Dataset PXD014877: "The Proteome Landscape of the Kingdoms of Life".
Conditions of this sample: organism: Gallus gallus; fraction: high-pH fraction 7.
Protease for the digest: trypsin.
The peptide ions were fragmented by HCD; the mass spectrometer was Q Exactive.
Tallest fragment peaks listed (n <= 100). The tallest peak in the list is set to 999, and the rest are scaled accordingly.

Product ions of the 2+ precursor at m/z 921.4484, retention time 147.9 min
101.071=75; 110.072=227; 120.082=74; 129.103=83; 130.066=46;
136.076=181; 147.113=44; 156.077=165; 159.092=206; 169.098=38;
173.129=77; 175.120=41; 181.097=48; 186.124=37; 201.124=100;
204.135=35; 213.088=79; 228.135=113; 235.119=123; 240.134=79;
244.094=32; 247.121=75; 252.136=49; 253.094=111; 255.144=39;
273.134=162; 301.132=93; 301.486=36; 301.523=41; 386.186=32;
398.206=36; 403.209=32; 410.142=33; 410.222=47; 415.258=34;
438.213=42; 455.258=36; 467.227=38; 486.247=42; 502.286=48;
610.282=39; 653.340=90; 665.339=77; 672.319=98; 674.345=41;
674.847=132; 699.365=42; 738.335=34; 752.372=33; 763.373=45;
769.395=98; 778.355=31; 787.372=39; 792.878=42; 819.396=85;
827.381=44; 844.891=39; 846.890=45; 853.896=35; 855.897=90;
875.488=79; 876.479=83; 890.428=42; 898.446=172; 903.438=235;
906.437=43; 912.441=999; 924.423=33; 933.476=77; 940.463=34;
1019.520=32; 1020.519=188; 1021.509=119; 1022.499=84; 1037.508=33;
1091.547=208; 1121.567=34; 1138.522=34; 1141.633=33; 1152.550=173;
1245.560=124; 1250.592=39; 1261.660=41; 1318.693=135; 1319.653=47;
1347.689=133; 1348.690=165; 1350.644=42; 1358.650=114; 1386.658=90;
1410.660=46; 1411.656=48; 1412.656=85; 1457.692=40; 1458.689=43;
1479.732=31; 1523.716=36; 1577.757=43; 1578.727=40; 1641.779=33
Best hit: TVYC[Carbamidomethyl]GGIASGLTDQLMR (high)
Formula: C77H128N22O26S2; Calculated mass: 1840.8812 Da; Precursor error: +0.6 ppm; Intensity explained: 28%; Bonds covered: 8 of 16; Neutral mass: 1840.882 Da; Stretches of unproven order: T1-V2, Y3-C4, G6-I7, G10-L11, T12-M16
Peak labels: 101.071 is Q immonium, 136.076 is Y immonium, 173.129 is a2, 175.120 is y1, 201.124 is b2, 228.135 is internal GGI, 763.373 is y6, 912.441 is precursor-H2O^2, 933.476 is y8, 1020.519 is y9, 1091.547 is y10, 1261.660 is y12, 1318.693 is y13, 1641.779 is y15